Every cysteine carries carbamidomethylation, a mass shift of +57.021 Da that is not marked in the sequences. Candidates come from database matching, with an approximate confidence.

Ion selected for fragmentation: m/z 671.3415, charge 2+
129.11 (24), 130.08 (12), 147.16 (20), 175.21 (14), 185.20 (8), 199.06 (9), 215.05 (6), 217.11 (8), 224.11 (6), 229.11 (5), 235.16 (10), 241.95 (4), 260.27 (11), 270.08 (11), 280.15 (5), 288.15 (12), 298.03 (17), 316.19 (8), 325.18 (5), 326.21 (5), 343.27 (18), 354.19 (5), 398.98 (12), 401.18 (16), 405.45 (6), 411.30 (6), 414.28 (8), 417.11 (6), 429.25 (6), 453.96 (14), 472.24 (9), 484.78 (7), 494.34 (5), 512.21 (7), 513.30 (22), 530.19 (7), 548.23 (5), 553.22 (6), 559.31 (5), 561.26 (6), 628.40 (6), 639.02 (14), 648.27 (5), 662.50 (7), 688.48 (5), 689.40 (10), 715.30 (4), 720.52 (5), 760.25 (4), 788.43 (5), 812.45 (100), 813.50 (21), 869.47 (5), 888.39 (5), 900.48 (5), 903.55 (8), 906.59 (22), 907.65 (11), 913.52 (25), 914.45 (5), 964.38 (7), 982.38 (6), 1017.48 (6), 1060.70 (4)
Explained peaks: y(1) = 175.21, y(2)-NH3 = 229.11, a(5) = 288.15, b(5)-H2O = 298.03, b(5) = 316.19, y(3)-H2O = 325.18, y(3)-NH3 = 326.21, y(3) = 343.27, a(6) = 401.18, b(6)-H2O = 411.30, y(4) = 414.28, b(6) = 429.25, b(7)-H2O = 512.21, y(5) = 513.30, b(7) = 530.19, y(6) = 628.40, prec-H2O++ = 662.50, y(8) = 812.45, y(8) isotope = 813.50, a(11) = 900.48, y(9) = 913.52, y(9) isotope = 914.45
Candidates:
#1 SGGGGLTPSDVAPAR - 99%
Modified residues: none
Monoisotopic mass: 1340.6684 Da
Share of listed intensity explained: 49%
Cleavages seen: 8 of 14
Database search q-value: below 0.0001
Precursor neutral mass: 1340.668 Da
Order not shown by the fragments: S1-G5, P8-S9, P13-A14

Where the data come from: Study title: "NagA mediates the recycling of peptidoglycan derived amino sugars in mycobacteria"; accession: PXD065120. Species sampled: Mycolicibacterium smegmatis. Digest: trypsin. Instrument used: Orbitrap Fusion. Fragment tolerance: 0.5 m/z.